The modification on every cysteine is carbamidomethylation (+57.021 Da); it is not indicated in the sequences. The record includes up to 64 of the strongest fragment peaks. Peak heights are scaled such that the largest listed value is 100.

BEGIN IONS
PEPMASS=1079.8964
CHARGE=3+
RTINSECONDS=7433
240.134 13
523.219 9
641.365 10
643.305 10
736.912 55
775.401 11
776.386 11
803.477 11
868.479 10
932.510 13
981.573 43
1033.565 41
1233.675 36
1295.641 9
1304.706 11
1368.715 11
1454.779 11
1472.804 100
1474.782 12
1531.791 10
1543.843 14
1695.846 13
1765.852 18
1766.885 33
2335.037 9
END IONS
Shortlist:
- KGGGEIVNLLGN[Deamidated]GSAYYAPAASLTEMVEAILK	80%
- other	20%
Marked peaks: 803.477 = y7, 932.510 = y8, 1033.565 = y9, 1233.675 = y11, 1304.706 = y12, 1472.804 = y14, 736.912 = y14(2+), 1543.843 = y15, 641.365 = b7, 868.479 = b9, 981.573 = b10, 1368.715 = b15, 1531.791 = b16, 1765.852 = b18, 1454.779 = y14-H2O, 240.134 = int(APA)

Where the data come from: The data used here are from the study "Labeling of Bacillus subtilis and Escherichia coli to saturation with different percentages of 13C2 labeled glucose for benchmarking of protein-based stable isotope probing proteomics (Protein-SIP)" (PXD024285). Organisms in this study: Escherichia coli and Bacillus subtilis subsp. subtilis 6051-HGW. Cell pellets lysed in SDS/DTT buffer at 95 °C, FASP tryptic digestion; 400-800 ng peptides on C18 precolumn and 50 cm PepMap C18 column, 140 min gradient, Q Exactive Plus, MS1 resolution 70,000, data-dependent MS/MS. Enzyme used for proteolysis: trypsin. Spectra were recorded on Q Exactive Plus using HCD fragmentation.